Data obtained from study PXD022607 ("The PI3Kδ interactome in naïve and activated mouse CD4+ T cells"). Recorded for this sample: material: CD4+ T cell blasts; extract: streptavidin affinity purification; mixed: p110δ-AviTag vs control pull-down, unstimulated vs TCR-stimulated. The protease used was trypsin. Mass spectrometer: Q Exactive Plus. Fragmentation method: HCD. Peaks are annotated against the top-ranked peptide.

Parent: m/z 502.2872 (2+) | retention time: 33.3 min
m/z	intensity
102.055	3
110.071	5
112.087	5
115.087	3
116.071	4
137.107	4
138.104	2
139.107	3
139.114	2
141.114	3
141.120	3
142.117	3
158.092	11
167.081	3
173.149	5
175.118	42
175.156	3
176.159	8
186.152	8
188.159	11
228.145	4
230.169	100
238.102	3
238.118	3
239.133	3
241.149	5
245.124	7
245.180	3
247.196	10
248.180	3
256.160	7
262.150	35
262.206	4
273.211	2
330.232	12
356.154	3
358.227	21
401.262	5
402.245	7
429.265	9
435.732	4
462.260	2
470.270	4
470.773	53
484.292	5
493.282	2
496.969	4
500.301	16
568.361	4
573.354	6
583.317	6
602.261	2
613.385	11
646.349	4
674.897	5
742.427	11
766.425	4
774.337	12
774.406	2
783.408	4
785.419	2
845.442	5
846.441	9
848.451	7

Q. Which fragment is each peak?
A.
y1 +R 175.12
y2 +S 262.15
y6 646.35
b1 +(tmt)-Q 358.23
b2 +A 429.27
b3 +A 500.30
b4 +L 613.39
b5 +E 742.43
y1-NH3 158.09
y2-NH3 245.12
a1 330.23
p-H2O++ 493.28
immonium E 102.06
immonium R-NH3 112.09
intact tag 230.17

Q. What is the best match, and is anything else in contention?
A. (tmt)-QAALESR
Chance of being right: 99%

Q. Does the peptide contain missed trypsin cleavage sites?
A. No missed cleavages.

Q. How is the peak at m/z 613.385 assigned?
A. m/z 613.385 represents b4, namely the first 4 residues (QAAL), charge 1+.